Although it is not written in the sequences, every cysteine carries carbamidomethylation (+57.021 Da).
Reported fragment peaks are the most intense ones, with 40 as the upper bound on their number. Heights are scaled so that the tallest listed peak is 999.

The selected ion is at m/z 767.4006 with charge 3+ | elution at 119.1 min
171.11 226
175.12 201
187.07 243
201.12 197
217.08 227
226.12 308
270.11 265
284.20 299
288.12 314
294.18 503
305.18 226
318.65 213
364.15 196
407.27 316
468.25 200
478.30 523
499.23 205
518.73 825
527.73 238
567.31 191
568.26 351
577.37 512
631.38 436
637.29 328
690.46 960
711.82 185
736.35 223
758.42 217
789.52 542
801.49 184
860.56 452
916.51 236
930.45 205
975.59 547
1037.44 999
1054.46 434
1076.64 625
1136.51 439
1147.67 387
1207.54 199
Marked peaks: 171.11 [internal VA], 187.07 [internal GE], 217.08 [internal TD], 270.11 [b3-NH3], 284.20 [internal AVL], 288.12 [internal ATD], 294.18 [y2], 318.65 [b6-H2O++], 407.27 [y3], 478.30 [y4], 499.23 [b5-H2O], 518.73 [b10-H2O++], 527.73 [b10++], 568.26 [b11-H2O++], 577.37 [y5], 690.46 [y6], 711.82 [b14-H2O++], 736.35 [b7-NH3], 789.52 [y7], 860.56 [y8], 975.59 [y9], 1037.44 [b10-NH3], 1054.46 [b10], 1076.64 [y10], 1136.51 [b11-NH3], 1147.67 [y11], 1207.54 [b12-NH3]
Best candidate: QSAMVHVDGEVATDAVLVALFK - very high
PTMs: none
Molecular formula: C102H166N26O32S
Error: -3.6 ppm
Bonds covered: 11 of 21
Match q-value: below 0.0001
Protein match: FIST domain protein (MXAN_0734, Q1DEC3)
Position in protein: 170-191
Order taken from the database: Q1-E10, F21-K22

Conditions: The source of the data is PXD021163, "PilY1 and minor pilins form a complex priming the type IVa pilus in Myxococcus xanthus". Origin (species): Myxococcus xanthus DK 1622. Proteolysis was carried out with trypsin. Data were collected on Q Exactive.